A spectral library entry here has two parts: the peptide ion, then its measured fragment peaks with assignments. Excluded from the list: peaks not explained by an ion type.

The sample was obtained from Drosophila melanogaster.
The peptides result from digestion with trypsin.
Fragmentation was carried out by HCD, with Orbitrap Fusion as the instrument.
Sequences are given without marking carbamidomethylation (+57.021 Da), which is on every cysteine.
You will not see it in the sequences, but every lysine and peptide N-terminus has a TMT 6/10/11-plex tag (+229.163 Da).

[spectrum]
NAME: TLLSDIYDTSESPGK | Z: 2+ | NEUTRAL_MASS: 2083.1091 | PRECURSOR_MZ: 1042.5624
# Peak m/z	rel. int.	label
136.08	0.090	Y immonium
155.08	0.092	internal PG
230.17	0.890	intact tag
303.22	0.144	a1
331.22	0.401	b1
376.27	0.272	y1
416.31	0.122	a2
444.30	0.472	b2
530.35	0.801	y3
557.39	0.267	b3
617.38	0.479	y4
644.42	0.129	b4
746.42	0.103	y5
759.44	1.000	b5
833.46	0.160	y6
872.53	0.251	b6
934.50	0.359	y7
1033.55	0.100	precursor-H2O++
1035.59	0.104	b7
1049.53	0.132	y8
1150.62	0.344	b8
1212.59	0.181	y9
1325.68	0.139	y10
1527.73	0.128	y12
Posterior probability: 99%

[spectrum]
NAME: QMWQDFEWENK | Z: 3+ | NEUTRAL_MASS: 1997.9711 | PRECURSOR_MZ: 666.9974
# Peak m/z	rel. int.	label
120.08	0.717	F immonium
159.09	1.000	W immonium
230.17	0.622	intact tag
244.09	0.091	internal QD
330.23	0.080	a1
358.23	0.300	b1
376.28	0.541	y1
461.27	0.060	a2
473.29	0.063	y2-NH3
489.27	0.416	b2
490.32	0.392	y2
601.35	0.088	y3-H2O
619.36	0.308	y3
647.36	0.127	a3
675.35	0.125	b3
803.41	0.089	b4
805.44	0.196	y4
918.44	0.429	b5
1194.55	0.075	b7
1195.55	0.110	b7 isotope
Posterior probability: 99%